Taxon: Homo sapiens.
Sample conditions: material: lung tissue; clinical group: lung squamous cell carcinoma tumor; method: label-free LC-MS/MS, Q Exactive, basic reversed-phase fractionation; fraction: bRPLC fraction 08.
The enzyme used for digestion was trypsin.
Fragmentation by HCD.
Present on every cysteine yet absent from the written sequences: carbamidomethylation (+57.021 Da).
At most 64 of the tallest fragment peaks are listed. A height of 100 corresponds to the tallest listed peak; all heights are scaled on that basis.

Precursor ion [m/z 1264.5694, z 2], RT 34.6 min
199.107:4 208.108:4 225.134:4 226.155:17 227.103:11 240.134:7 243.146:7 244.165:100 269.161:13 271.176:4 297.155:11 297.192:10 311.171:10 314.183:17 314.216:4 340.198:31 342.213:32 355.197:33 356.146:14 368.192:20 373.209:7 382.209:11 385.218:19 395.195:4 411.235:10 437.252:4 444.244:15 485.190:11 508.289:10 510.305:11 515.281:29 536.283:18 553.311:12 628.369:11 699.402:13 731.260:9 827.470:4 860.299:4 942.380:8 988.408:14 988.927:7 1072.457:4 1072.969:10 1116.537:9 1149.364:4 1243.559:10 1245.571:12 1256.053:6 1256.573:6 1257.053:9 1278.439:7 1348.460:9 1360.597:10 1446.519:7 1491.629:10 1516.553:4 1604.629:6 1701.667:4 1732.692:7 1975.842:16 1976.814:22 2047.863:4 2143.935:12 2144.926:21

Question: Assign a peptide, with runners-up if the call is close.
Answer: [Carbamyl]-KAAAPAPEEEMDECEQALAAEPK
Chance of being right: 99%

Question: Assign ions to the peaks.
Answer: int(PE-CO) 199.11, b_2-H2O 225.13, y_2-H2O 226.16, int(PE) 227.10, int(AAP) 240.13, b_2 243.15, y_2 244.17, b_3-NH3 297.16, int(AAAP) 311.17, b_3 314.18, y_3-H2O 355.20, int(PEE) 356.15, b_4-NH3 368.19, y_3 373.21, b_4 385.22, int(PAPE) 395.20, y_4 444.24, int(PEEE) 485.19, y_5 515.28, b_6-NH3 536.28, b_6 553.31, y_6 628.37, y_7 699.40, y_8 827.47, b_17-NH3++ 942.38, y_17++ 988.41, y_19++ 1072.46, y_10 1116.54, y_11 1245.57, p-NH3++ 1256.05, y_12 1360.60, y_13 1491.63, b_15 1701.67, y_15-NH3 1732.69, y_17 1975.84, y_19 2143.94, y_19 iso1 2144.93

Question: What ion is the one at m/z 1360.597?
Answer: The ion observed at m/z 1360.597 is y_12. It represents the last 12 residues (DECEQALAAEPK), charge 1+.

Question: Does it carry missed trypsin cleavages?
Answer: Total missed: 1 (after K1).

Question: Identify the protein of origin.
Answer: Elongation factor 1-gamma (EEF1G, P26641), residues 253 to 275.